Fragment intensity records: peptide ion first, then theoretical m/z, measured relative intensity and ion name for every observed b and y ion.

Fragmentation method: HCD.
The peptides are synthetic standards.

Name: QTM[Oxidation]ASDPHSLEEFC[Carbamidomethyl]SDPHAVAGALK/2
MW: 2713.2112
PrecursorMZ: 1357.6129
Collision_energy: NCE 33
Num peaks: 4
459.293 293 y5
558.361 147 y6
629.398 230 y7
863.510 999 y9

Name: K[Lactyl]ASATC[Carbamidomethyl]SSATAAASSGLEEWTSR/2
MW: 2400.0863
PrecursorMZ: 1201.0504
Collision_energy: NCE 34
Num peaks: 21
175.119 536 y1
262.151 175 y2
272.160 637 b2
359.193 676 b3
363.199 166 y3
531.277 139 b5
549.278 586 y4
678.321 512 y5
807.363 341 y6
920.447 159 y7
977.469 372 y8
1064.501 383 y9
1151.533 745 y10
1222.570 966 y11
1293.607 999 y12
1364.644 808 y13
1465.692 710 y14
1536.729 335 y15
1594.738 232 b17
1623.761 428 y16
1710.793 419 y17

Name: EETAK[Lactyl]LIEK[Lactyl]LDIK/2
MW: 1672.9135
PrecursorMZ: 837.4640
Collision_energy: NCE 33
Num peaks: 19
147.113 344 y1
259.092 276 b2
260.197 383 y2
360.140 162 b3
375.224 301 y3
429.234 201 b7^2
431.177 58 b4
488.308 294 y4
622.379 33 y9^2
631.293 111 b5
688.424 403 y5
744.377 97 b6
817.467 685 y6
930.551 915 y7
986.504 44 b8
1043.635 999 y8
1243.751 375 y9
1314.788 199 y10
1415.836 132 y11

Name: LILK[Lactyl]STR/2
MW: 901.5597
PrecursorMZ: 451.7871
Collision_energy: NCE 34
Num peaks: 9
175.119 192 y1
227.175 128 b2
276.167 19 y2
314.207 62 b5^2
338.703 49 y5^2
363.199 175 y3
563.315 294 y4
676.399 999 y5
789.483 137 y6

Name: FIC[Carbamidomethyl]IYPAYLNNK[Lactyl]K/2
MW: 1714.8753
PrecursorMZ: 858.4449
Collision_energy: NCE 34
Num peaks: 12
147.113 85 y1
261.160 397 b2
347.229 155 y2
461.272 181 y3
510.280 60 y8^2
575.315 327 y4
688.399 256 y5
851.462 217 y6
922.499 110 y7
1019.552 999 y8
1182.615 332 y9
1295.699 57 y10

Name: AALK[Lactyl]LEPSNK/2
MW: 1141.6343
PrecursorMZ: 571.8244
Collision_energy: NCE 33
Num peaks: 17
143.081 248 b2
147.113 88 y1
256.166 104 b3
261.156 89 y2
348.188 76 y3
444.245 107 y7^2
445.241 999 y4
456.282 116 b4
500.787 96 y8^2
536.306 7 y9^2
569.366 17 b5
574.283 225 y5
687.367 591 y6
698.408 15 b6
887.483 365 y7
1000.567 145 y8
1071.604 11 y9

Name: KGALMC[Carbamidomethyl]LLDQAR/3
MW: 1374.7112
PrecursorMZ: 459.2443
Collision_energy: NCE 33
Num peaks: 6
175.119 582 y1
257.161 153 b3
374.215 536 y3
489.242 999 y4
501.285 140 b5
602.326 903 y5

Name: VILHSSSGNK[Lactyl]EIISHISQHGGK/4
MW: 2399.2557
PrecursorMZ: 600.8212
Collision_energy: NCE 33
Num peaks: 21
147.113 504 y1
204.134 167 y2
213.160 321 b2
261.156 450 y3
432.228 198 y8^2
463.303 184 b4
475.744 999 y9^2
532.286 635 y10^2
548.293 383 b10^2
550.335 207 b5
588.828 722 y11^2
613.305 608 y6
653.349 898 y12^2
692.347 915 y19^3
726.389 430 y7
753.407 348 y13^2
781.420 281 b8
863.448 236 y8
895.463 380 b9
950.480 416 y9
969.487 219 y18^2

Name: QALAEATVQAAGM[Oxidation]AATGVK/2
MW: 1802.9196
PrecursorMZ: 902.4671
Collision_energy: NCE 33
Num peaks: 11
147.113 851 y1
200.103 536 b2
313.187 999 b3
404.250 381 y4
750.381 568 y8
821.419 624 y9
892.456 353 y10
1020.514 406 y11
1119.583 415 y12
1220.630 501 y13
1291.667 523 y14